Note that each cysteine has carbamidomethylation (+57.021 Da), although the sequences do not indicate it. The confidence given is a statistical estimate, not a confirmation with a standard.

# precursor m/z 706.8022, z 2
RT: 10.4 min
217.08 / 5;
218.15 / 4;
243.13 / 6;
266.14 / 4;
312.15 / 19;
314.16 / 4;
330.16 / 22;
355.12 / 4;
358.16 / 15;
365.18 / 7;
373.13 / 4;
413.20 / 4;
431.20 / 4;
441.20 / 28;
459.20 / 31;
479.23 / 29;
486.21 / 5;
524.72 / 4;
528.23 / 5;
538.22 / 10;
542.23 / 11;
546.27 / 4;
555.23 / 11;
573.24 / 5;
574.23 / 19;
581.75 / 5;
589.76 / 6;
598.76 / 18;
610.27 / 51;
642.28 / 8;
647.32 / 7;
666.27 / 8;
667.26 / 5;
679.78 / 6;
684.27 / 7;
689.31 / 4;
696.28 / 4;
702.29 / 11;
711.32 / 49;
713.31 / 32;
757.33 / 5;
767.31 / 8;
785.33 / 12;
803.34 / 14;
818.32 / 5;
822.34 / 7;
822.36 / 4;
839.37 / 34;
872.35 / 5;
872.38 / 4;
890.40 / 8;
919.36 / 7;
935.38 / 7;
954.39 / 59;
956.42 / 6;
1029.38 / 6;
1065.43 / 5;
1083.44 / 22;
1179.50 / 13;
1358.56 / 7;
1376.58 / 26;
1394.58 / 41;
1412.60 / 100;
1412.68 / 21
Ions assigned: 218.15 -> y2 +AK; 365.18 -> y3 +M(+15.99); 479.23 -> y4 +N; 610.27 -> y5 +M; 711.32 -> y6 +T; 839.37 -> y7 +Q; 954.39 -> y8 +D; 1083.44 -> y9 +E; 542.23 -> y9 2+; 598.76 -> y10 2+ +L; 642.28 -> y11 2+ +S; 217.08 -> b2 +ES; 330.16 -> b3 +L; 459.20 -> b4 +E; 574.23 -> b5 +D; 702.29 -> b6 +Q; 803.34 -> b7 +T; 546.27 -> y5-CH4SO; 647.32 -> y6-CH4SO; 822.36 -> y7-NH3; 890.40 -> y8-CH4SO; 1065.43 -> y9-H2O; 1179.50 -> y10-NH3; 589.76 -> y10-H2O 2+; 312.15 -> b3-H2O; 441.20 -> b4-H2O; 684.27 -> b6-H2O; 785.33 -> b7-H2O; 1412.60 -> p; 243.13 -> LE internal; 355.12 -> EDQ-H2O internal; 358.16 -> LED internal; 373.13 -> EDQ internal; 486.21 -> LEDQ internal
Top candidate: ESLEDQTMNM(+15.99)AK - very high, 99%
Mass error: -4.3 ppm
Bonds covered: 10 of 11
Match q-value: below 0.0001
Protein's organism: Akkermansia muciniphila
Neutral mass: 1411.590 Da
Order not shown by the fragments: A11-K12

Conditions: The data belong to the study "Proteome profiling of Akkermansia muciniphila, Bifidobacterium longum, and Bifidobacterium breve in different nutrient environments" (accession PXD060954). The sample derives from Akkermansia muciniphila ATCC BAA-835. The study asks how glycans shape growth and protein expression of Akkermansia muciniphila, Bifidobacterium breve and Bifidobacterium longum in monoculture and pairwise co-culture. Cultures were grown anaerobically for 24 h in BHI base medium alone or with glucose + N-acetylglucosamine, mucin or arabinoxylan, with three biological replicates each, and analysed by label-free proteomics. Recorded for this sample: strain: ATCC BAA-835; treatment: monoculture; medium: BHI base medium; material: cell pellet; time: 24 h. The protease here was trypsin. Acquisition instrument: timsTOF Pro.